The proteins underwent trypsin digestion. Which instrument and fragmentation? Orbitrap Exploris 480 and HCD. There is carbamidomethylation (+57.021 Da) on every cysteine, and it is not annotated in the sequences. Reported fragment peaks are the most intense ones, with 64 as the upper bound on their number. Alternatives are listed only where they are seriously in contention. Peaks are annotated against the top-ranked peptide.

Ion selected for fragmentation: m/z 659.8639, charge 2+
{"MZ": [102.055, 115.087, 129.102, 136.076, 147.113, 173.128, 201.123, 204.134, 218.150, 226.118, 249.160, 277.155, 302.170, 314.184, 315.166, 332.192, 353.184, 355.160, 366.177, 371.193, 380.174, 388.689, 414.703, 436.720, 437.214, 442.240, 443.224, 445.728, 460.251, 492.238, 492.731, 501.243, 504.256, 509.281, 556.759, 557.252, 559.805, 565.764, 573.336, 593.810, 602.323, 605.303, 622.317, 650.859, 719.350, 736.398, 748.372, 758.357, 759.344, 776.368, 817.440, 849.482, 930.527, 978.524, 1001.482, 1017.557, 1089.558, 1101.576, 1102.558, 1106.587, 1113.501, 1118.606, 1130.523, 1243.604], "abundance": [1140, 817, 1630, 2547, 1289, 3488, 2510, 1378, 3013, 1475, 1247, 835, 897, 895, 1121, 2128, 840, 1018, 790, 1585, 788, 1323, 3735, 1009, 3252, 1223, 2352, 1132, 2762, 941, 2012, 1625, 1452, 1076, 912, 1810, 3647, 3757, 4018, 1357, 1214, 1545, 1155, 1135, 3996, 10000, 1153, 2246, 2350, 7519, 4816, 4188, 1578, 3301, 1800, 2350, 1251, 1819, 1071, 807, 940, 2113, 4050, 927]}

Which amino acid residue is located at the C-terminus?
K (lysine).

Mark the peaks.
mz,ion
102.06,immonium E
129.10,y1-18
147.11,y1
173.13,a2
201.12,b2
218.15,y2
302.17,b3
315.17,y3-18
371.19,b4-18
509.28,y10^2
559.81,y11^2
650.86,precursor-18^2
817.44,y8
930.53,y9
1017.56,y10
1101.58,b11
1118.61,y11

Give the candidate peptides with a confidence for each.
SLTSIGEKLGDAK [firm]
Likely interfering peptide: RPSYTNGPQEIYIQQGK (3+, m/z 660.34): y2 204.13, y3 332.19, y4 460.25, b4 504.26, y5 573.34, b5 605.30, b6 719.35, y6 736.40, b7 776.37, y7 849.48, y8 978.52, b9 1001.48, y9 1106.59, b10 1130.52, b11 1243.60